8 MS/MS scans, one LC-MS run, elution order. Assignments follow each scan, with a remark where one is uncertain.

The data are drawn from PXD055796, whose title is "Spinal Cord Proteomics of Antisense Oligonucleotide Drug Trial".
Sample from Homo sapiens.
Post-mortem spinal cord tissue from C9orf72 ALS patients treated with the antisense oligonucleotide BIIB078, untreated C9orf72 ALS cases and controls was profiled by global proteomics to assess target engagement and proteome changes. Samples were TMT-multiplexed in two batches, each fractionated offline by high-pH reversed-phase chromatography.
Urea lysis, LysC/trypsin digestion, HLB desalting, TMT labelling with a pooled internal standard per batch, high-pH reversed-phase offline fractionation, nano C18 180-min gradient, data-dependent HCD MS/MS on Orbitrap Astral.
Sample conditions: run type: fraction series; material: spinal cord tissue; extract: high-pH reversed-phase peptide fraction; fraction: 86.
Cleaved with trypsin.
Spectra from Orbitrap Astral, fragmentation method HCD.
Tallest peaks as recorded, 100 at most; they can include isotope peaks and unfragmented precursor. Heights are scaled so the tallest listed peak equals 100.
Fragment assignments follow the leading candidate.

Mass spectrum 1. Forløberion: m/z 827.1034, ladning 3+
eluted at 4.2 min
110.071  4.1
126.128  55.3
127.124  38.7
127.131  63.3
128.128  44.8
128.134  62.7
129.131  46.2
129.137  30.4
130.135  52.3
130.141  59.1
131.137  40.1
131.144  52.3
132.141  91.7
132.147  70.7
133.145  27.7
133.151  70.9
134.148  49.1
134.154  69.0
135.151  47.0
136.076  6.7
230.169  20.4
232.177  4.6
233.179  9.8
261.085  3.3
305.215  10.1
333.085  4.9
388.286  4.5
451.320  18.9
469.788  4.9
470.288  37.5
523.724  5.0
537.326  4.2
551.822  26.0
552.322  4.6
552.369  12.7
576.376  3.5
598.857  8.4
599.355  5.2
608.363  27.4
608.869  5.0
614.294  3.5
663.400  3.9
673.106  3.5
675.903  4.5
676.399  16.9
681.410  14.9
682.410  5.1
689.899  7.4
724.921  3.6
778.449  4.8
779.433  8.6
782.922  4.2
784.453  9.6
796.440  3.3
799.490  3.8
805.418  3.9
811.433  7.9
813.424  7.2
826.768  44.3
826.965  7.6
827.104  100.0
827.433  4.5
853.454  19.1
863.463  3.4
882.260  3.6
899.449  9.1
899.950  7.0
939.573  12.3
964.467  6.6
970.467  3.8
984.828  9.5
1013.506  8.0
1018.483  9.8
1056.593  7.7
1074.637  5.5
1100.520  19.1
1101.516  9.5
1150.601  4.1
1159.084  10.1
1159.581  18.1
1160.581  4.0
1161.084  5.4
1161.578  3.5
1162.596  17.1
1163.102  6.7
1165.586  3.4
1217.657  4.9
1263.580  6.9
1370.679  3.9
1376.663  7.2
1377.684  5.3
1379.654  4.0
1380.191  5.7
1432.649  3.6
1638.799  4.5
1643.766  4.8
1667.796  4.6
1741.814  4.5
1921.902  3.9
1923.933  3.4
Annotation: reporter = 126.128, reporter = 127.124, reporter = 127.131, reporter = 128.128, reporter = 128.134, reporter = 129.131, reporter = 129.137, reporter = 130.135, reporter = 130.141, reporter = 131.137, reporter = 131.144, reporter = 132.141, reporter = 132.147, reporter = 133.145, reporter = 133.151, reporter = 134.148, reporter = 134.154, reporter = 135.151, immonium Y = 136.076, tag ion = 305.215, int. C(+57.02)GD = 333.085, y1 = 451.320, b3^2 = 470.288, b4^2 = 551.822, b4^2 13C = 552.322, y2 = 552.369, b5^2 = 608.363, b5^2 13C = 608.869, y3-18 = 663.400, y3 = 681.410, y3 13C = 682.410, b6^2 = 689.899, y4 = 796.440, b8^2 = 813.424, precursor^3 = 826.768, precursor^3 13C = 827.104, precursor^3 13C2 = 827.433, y5 = 853.454, b10^2 = 899.449, b10^2 13C = 899.950, b3 = 939.573, y6 = 1013.506, y7 = 1100.520, y7 13C = 1101.516, y8 = 1263.580, y9 = 1376.663, y12 = 1741.814
Assignment: (+304.21)-K(+304.21)SDYLYSC(+57.02)GDETK(+304.21) as its M+1 isotope - near certain, 99%
Bond coverage: 11 of 12
Source protein: Sprouty-related, EVH1 domain-containing protein 1 (SPRED1, Q7Z699)

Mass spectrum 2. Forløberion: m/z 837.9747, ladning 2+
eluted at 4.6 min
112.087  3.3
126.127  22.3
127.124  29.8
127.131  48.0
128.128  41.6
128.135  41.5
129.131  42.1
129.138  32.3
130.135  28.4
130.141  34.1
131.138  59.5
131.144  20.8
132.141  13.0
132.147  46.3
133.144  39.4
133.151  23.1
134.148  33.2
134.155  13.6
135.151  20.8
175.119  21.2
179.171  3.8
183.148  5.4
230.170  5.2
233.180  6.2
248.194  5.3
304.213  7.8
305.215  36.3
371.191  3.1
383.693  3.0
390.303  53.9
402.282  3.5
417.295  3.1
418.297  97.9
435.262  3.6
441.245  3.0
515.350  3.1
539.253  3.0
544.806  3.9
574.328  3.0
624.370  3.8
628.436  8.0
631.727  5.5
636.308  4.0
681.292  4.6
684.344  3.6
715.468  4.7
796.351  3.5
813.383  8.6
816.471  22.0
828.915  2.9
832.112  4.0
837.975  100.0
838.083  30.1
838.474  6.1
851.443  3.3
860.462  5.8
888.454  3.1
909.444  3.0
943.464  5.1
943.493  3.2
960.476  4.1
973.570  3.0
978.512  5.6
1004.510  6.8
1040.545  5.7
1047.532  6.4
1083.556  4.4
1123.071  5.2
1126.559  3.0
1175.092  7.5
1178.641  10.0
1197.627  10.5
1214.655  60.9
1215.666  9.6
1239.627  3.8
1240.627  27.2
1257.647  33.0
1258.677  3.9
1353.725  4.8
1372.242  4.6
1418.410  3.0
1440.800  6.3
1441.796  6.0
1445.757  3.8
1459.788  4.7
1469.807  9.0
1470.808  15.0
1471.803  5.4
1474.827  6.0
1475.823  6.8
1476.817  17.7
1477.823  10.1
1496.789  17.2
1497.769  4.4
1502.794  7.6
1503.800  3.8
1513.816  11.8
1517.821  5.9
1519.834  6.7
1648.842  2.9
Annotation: immonium R-17 = 112.087, reporter = 126.127, reporter = 127.124, reporter = 127.131, reporter = 128.128, reporter = 128.135, reporter = 129.131, reporter = 129.138, reporter = 130.135, reporter = 130.141, reporter = 131.138, reporter = 131.144, reporter = 132.141, reporter = 132.147, reporter = 133.144, reporter = 133.151, reporter = 134.148, reporter = 134.155, reporter = 135.151, y1 = 175.119, tag ion = 305.215, int. QEI = 371.191, a1 = 390.303, b1 = 418.297, b2 = 515.350, y4 = 574.328, b3 = 628.436, b4 = 715.468, precursor^2 = 837.975, precursor^2 13C = 838.474, y8-17 = 943.464, y8 = 960.476, b7 = 973.570, y9 = 1047.532, y11-18 = 1239.627, y11-17 = 1240.627, y11 = 1257.647
Assignment: (+304.21)-IPLSGSNQEIR(+0.98)R - very likely, 90%
Bond coverage: 7 of 11
Source protein: Ermin (ERMN, Q8TAM6)

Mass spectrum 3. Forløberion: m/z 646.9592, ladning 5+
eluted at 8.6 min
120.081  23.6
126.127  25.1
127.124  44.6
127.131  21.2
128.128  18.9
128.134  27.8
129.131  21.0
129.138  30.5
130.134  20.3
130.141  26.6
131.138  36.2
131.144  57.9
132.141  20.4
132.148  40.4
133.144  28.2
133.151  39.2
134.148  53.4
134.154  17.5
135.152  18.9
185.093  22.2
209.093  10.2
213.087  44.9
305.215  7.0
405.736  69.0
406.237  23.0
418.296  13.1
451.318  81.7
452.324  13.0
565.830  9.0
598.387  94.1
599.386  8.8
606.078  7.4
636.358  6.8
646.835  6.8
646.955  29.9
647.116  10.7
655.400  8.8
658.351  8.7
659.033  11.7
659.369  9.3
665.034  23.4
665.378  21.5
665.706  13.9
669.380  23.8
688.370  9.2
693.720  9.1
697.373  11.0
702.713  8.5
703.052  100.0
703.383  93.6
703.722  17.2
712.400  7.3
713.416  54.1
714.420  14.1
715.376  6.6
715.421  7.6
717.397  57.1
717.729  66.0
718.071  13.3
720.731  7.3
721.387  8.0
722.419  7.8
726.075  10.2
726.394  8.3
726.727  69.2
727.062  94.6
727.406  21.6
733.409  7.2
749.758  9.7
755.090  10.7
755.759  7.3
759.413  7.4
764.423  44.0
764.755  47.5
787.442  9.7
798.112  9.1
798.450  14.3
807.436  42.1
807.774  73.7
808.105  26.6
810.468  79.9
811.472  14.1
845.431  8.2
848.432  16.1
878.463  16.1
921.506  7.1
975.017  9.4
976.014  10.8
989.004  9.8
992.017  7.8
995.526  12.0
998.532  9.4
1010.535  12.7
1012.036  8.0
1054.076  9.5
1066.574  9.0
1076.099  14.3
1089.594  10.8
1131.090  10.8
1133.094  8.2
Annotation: immonium F = 120.081, reporter = 126.127, reporter = 127.124, reporter = 127.131, reporter = 128.128, reporter = 128.134, reporter = 129.131, reporter = 129.138, reporter = 130.134, reporter = 130.141, reporter = 131.138, reporter = 131.144, reporter = 132.141, reporter = 132.148, reporter = 133.144, reporter = 133.151, reporter = 134.148, reporter = 134.154, reporter = 135.152, int. PD-28 = 185.093, int. PD = 213.087, tag ion = 305.215, y4^2 = 405.736, y4^2 13C = 406.237, b1 = 418.296, y1 = 451.318, y1 13C = 452.324, y2 = 598.387, y2 13C = 599.386, b13^3 = 665.034, b7^2 = 669.380, b14^3 = 703.052, b14^3 13C = 703.383, b14^3 13C2 = 703.722, y3 = 713.416, y3 13C = 714.420, y3 13C2 = 715.421, b15^3 = 726.727, b15^3 13C = 727.062, b4 = 733.409, b16^3 = 764.423, b16^3 13C = 764.755, b9-17^2 = 787.442, b17^3 = 807.436, b17^3 13C = 807.774, b17^3 13C2 = 808.105, y4 = 810.468, y4 13C = 811.472, b5 = 848.432, y5-18 = 921.506, b14^2 = 1054.076, b15^2 = 1089.594
Assignment: (+304.21)-IAEDDGK(+304.21)PRPAFSNALEPDFK(+304.21) as its M+1 isotope - near certain, 99%
Bond coverage: 12 of 20
Source protein: Dystroglycan 1 (DAG1, Q14118)

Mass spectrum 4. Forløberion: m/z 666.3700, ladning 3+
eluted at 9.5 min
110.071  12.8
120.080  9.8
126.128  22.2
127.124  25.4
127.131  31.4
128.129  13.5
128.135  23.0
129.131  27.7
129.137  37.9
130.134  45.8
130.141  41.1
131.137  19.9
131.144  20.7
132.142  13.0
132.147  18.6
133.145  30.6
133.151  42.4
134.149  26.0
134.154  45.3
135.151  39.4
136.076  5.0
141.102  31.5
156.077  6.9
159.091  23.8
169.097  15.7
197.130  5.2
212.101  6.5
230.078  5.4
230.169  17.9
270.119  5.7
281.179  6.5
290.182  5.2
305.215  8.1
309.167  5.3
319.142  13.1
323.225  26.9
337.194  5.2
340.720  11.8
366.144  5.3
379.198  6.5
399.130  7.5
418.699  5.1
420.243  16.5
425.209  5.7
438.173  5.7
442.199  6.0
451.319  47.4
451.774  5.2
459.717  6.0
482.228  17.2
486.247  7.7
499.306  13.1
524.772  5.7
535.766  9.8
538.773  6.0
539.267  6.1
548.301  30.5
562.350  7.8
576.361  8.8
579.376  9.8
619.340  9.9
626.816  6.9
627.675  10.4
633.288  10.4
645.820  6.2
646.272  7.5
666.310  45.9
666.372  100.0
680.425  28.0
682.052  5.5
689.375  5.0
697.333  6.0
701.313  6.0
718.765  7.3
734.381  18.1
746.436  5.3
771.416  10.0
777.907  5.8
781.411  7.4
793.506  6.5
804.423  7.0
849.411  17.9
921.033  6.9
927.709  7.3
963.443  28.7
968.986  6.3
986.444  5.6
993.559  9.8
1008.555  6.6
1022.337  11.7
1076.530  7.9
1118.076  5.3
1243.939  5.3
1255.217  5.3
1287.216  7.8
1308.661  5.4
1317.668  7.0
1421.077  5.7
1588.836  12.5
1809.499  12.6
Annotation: reporter = 126.128, reporter = 127.124, reporter = 127.131, reporter = 128.129, reporter = 128.135, reporter = 129.131, reporter = 129.137, reporter = 130.134, reporter = 130.141, reporter = 131.137, reporter = 131.144, reporter = 132.142, reporter = 132.147, reporter = 133.145, reporter = 133.151, reporter = 134.149, reporter = 134.154, reporter = 135.151, immonium W = 159.091, tag ion = 305.215, y3^2 = 340.720, b1 = 420.243, y1 = 451.319, b2 = 548.301, y2-17 = 562.350, y2 = 579.376, precursor^3 = 666.372, y3 = 680.425, b3 = 734.381, y4 = 793.506, b4 = 849.411, b5 = 963.443, b6 = 1076.530, b9 = 1317.668
Assignment: (+304.21)-DQWDNLGALTQK(+304.21) - near certain, 99%
Bond coverage: 10 of 11
Source protein: Alpha-actinin-1 (ACTN1, P12814)

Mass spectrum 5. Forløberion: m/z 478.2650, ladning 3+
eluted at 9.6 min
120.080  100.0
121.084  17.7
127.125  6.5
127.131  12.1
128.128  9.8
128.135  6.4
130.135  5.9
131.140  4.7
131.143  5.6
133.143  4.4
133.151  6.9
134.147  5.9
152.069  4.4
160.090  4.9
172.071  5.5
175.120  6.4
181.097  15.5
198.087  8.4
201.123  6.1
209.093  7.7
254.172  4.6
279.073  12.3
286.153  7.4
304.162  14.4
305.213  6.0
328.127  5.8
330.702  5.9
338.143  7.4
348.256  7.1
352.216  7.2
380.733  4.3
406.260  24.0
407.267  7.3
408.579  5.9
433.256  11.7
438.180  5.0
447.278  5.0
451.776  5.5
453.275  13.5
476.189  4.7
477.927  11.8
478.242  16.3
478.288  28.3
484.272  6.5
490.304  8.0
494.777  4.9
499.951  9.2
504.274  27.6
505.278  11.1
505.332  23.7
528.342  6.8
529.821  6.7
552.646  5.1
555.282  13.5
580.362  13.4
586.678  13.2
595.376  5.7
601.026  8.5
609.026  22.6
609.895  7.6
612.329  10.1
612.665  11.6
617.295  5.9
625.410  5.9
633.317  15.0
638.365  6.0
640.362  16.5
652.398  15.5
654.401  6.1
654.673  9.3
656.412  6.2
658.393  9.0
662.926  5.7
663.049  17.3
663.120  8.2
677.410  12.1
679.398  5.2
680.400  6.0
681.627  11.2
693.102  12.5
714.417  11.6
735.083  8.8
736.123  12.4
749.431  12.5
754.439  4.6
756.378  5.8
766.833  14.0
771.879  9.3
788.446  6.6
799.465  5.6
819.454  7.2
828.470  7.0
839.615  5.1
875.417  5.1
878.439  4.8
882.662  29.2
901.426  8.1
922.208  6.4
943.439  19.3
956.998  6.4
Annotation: immonium F = 120.080, immonium F 13C = 121.084, reporter = 127.125, reporter = 127.131, reporter = 128.128, reporter = 128.135, reporter = 130.135, reporter = 131.140, reporter = 131.143, reporter = 133.143, reporter = 133.151, reporter = 134.147, y1 = 175.120, y2-18 = 286.153, y2 = 304.162, tag ion = 305.213, b1 = 406.260, b1 13C = 407.267, precursor^3 = 477.927, y4 = 504.274, y4 13C = 505.278, b2 = 505.332, y5 = 633.317, b3 = 652.398, b4 = 799.465
Assignment: (+304.21)-TVFFESLER as its M+1 isotope - near certain, 99%
Bond coverage: 7 of 8
Source protein: Ubiquitin-like modifier-activating enzyme 6 (UBA6, A0AVT1)

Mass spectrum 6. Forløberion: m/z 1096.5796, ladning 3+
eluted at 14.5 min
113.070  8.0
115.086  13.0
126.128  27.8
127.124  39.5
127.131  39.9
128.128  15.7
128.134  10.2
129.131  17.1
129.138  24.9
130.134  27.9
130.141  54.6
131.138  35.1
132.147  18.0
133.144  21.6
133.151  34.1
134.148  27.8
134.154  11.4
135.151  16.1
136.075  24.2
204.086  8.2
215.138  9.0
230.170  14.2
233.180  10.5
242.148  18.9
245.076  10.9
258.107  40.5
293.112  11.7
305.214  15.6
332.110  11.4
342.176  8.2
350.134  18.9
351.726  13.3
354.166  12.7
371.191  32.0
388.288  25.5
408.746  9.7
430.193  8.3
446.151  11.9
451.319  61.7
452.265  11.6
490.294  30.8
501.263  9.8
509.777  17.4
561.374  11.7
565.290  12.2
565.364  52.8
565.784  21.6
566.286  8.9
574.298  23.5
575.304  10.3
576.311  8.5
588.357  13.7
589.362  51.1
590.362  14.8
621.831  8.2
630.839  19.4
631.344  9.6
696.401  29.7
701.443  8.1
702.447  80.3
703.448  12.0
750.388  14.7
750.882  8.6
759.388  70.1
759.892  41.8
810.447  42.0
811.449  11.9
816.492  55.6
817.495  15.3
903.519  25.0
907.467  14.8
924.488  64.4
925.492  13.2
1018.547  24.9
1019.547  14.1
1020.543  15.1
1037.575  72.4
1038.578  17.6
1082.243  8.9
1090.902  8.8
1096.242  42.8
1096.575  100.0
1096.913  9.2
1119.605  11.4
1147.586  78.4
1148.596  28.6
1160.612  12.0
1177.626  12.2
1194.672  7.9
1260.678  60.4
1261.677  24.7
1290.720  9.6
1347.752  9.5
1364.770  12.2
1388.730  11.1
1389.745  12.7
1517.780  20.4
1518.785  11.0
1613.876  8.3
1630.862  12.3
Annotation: reporter = 126.128, reporter = 127.124, reporter = 127.131, reporter = 128.128, reporter = 128.134, reporter = 129.131, reporter = 129.138, reporter = 130.134, reporter = 130.141, reporter = 131.138, reporter = 132.147, reporter = 133.144, reporter = 133.151, reporter = 134.148, reporter = 134.154, reporter = 135.151, immonium Y = 136.075, int. LQ = 242.148, int. DE = 245.076, int. QE = 258.107, int. YE = 293.112, tag ion = 305.214, int. SDE = 332.110, int. YEG = 350.134, int. ELQ = 371.191, int. LNSD = 430.193, int. NSDE = 446.151, y1 = 451.319, b2 = 490.294, a3 = 561.374, y2 = 565.364, b3 = 589.362, b3 13C = 590.362, y3 = 696.401, b4 = 702.447, b4 13C = 703.448, y4 = 810.447, y4 13C = 811.449, b5 = 816.492, b5 13C = 817.495, b6 = 903.519, b7 = 1018.547, b7 13C = 1019.547, b7 13C2 = 1020.543, precursor^3 = 1096.242, precursor^3 13C = 1096.575, precursor^3 13C2 = 1096.913, b8 = 1147.586, b8 13C = 1148.596, y7-17 = 1177.626, y7 = 1194.672, b9 = 1260.678, b9 13C = 1261.677, y8-17 = 1290.720, y9-17 = 1347.752, y9 = 1364.770, b10 = 1388.730, b10 13C = 1389.745, b11 = 1517.780, b11 13C = 1518.785, b12 = 1630.862
Assignment: (+304.21)-GQVLNSDELQELYEGLRLN(+0.98)NMNK(+304.21) as its M+1 isotope - likely, 70% / (+304.21)-GQVLNSDELQELYEGLRLNNMNK(+304.21) as its M+2 isotope - long shot, 20%
The extra dalton could be deamidation or an isotope peak.
Source protein: Pyridoxal kinase (PDXK, O00764)

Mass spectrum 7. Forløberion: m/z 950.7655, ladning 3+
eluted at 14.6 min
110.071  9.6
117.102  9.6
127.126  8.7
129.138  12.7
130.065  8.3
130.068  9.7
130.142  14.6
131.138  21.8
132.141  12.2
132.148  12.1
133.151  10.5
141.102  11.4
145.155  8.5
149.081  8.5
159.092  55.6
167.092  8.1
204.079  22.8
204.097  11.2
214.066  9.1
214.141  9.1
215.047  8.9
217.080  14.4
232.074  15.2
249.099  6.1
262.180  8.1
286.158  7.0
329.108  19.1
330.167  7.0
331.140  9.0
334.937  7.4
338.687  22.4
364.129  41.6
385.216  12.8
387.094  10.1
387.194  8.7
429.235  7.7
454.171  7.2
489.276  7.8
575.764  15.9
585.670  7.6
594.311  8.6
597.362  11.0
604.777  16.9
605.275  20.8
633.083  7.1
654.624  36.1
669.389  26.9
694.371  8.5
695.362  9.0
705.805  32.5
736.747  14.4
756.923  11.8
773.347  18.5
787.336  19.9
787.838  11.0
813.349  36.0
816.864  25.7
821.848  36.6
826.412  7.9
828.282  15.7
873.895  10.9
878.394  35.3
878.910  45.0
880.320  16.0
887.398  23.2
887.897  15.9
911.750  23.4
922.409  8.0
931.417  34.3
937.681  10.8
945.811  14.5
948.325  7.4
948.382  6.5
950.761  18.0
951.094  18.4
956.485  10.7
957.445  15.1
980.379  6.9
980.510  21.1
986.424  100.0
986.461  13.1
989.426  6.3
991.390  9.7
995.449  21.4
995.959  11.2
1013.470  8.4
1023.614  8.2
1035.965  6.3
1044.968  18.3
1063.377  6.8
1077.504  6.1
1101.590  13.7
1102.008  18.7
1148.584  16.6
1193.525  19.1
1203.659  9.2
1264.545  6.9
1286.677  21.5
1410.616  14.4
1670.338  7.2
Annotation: immonium H = 110.071, reporter = 127.126, reporter = 129.138, reporter = 130.142, reporter = 131.138, reporter = 132.141, reporter = 132.148, reporter = 133.151, immonium W = 159.092, y2 = 204.097, int. LSE = 330.167, y3 = 364.129, int. LSEV = 429.235, b8^2 = 604.777, b8^2 13C = 605.275, b3 = 695.362, b10^2 = 705.805, b11^2 = 787.336, b11^2 13C = 787.838, b12-18^2 = 821.848, b4 = 826.412, b13-18^2 = 878.394, b13^2 = 887.398, b13^2 13C = 887.897, b14-17^2 = 922.409, precursor^3 = 950.761, precursor^3 13C = 951.094, b5 = 957.445, b15-18^2 = 986.424, b15^2 = 995.449, b15^2 13C = 995.959, b16-18^2 = 1035.965, b16^2 = 1044.968, y9 = 1077.504, b10 = 1410.616
Assignment: (+304.21)-FQDMMGHGSDYSLSEVLWVC(+57.02)AN - near certain, 99%
Bond coverage: 11 of 21
Source protein: X-ray repair cross-complementing protein 6 (XRCC6, P12956)

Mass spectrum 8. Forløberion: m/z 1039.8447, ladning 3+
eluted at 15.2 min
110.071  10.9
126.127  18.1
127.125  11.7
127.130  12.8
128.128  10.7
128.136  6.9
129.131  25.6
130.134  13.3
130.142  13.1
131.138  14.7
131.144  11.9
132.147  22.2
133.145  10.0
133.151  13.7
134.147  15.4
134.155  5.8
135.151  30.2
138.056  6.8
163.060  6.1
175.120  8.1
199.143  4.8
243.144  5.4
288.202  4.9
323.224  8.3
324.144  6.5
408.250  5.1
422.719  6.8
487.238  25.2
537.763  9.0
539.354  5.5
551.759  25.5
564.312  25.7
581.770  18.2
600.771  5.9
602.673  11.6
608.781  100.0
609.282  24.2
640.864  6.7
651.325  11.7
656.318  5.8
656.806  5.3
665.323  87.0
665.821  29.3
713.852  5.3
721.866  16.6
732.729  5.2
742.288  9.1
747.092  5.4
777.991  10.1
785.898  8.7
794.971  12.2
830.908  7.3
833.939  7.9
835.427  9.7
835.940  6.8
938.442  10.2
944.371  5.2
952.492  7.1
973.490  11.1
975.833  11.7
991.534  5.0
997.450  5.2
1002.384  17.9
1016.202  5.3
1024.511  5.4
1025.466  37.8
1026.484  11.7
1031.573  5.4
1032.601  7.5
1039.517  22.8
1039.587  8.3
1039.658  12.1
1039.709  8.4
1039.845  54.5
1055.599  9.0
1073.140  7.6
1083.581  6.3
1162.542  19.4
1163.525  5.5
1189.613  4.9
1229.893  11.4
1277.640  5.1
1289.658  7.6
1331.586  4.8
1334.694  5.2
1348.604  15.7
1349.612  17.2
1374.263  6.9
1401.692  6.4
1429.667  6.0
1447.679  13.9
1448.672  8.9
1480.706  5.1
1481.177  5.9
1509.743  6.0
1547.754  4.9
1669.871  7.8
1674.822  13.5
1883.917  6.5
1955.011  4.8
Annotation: immonium H = 110.071, reporter = 126.127, reporter = 127.125, reporter = 127.130, reporter = 128.128, reporter = 128.136, reporter = 129.131, reporter = 130.134, reporter = 130.142, reporter = 131.138, reporter = 131.144, reporter = 132.147, reporter = 133.145, reporter = 133.151, reporter = 134.147, reporter = 134.155, reporter = 135.151, y1 = 175.120, int. VV = 199.143, y2 = 288.202, int. WH = 324.144, b4^2 = 422.719, b5^2 = 487.238, b6^2 = 551.759, y4 = 564.312, y9^2 = 581.770, b7^2 = 608.781, b7^2 13C = 609.282, b8-18^2 = 656.318, b8-17^2 = 656.806, b8^2 = 665.323, b8^2 13C = 665.821, b9^2 = 721.866, b10^2 = 785.898, b11^2 = 835.427, y7 = 938.442, b5 = 973.490, y8 = 1025.466, precursor^3 = 1039.517, y9 = 1162.542, y10-17 = 1331.586, y10 = 1348.604, y10 13C = 1349.612, y11-18 = 1429.667, y11 = 1447.679, y11 13C = 1448.672, b11 = 1669.871, y13 = 1674.822, y15-17 = 1883.917, b13 = 1955.011
Assignment: (+304.21)-HLC(+57.02)EEENLLQVVWHSMQDEFIR as its M+1 isotope - near certain, 99%
Bond coverage: 15 of 21
Source protein: Exocyst complex component 1 (EXOC1, Q9NV70)